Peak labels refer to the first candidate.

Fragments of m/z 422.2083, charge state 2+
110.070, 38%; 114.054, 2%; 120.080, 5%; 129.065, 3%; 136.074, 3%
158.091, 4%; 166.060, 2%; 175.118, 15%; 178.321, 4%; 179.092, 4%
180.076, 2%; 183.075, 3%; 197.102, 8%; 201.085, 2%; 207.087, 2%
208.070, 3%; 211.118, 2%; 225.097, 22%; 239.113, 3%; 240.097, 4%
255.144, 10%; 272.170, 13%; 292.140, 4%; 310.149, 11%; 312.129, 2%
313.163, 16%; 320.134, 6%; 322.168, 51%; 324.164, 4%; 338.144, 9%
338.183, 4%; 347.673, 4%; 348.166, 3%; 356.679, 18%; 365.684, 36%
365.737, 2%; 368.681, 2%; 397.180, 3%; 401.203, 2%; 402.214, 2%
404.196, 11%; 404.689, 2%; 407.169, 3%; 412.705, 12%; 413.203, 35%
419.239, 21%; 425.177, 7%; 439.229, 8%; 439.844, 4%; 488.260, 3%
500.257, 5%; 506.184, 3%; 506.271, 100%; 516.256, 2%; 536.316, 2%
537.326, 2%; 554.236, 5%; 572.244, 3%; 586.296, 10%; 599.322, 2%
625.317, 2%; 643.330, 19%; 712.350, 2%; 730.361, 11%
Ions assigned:
m/z 175.118: y(1) +R
m/z 272.170: y(2) +P
m/z 419.239: y(3) +F
m/z 506.271: y(4) +S
m/z 643.330: y(5) +H
m/z 322.168: y(5) 2+
m/z 730.361: y(6) +S
m/z 365.684: y(6) 2+
m/z 114.054: b(1) +[Acetyl]-A
m/z 201.085: b(2) +S
m/z 338.144: b(3) +H
m/z 425.177: b(4) +S
m/z 572.244: b(5) +F
m/z 158.091: y(1)-NH3
m/z 255.144: y(2)-NH3
m/z 402.214: y(3)-NH3
m/z 488.260: y(4)-H2O
m/z 625.317: y(5)-H2O
m/z 313.163: y(5)-H2O 2+
m/z 712.350: y(6)-H2O
m/z 356.679: y(6)-H2O 2+
m/z 183.075: b(2)-H2O
m/z 320.134: b(3)-H2O
m/z 407.169: b(4)-H2O
m/z 554.236: b(5)-H2O
m/z 310.149: a(3)
m/z 397.180: a(4)
m/z 413.203: parent-H2O 2+
m/z 312.129: int. SHS
m/z 110.070: immonium H
m/z 120.080: immonium F
First choice: [Acetyl]-ASHSFPR
Probability correct: 99%
Other contenders: none close
Molecular formula: C37H54N12O11; Monoisotopic mass: 842.4035 Da; Intensity explained: 76%; Bonds covered: 6 of 6; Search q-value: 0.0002; Source protein: BY PROTMAP: gi|472581809|gb|EMS19524.1| enoyl-CoA hydratase/isomerase family protein [Rhodosporidium toruloides NP11] gi|647402545|emb|CDR48778.1| RHTO0S20e01200g1_1 [Rhodosporidium toruloides] (FGENESH: predicted gene_15.48, A0A0K3CUH6); Measured neutral mass: 842.402 Da
Likely interfering peptide: SHVVIQVSTHR, charge 3, m/z 421.57; its peaks: b(2) 225.097, b(3) 324.164, y(4) 500.257, b(5) 536.316, y(5) 599.322

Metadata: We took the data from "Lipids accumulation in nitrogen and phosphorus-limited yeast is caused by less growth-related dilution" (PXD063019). The study covers Yarrowia lipolytica and Rhodotorula toruloides. Protein digestion was performed with trypsin. Dissociation method: HCD.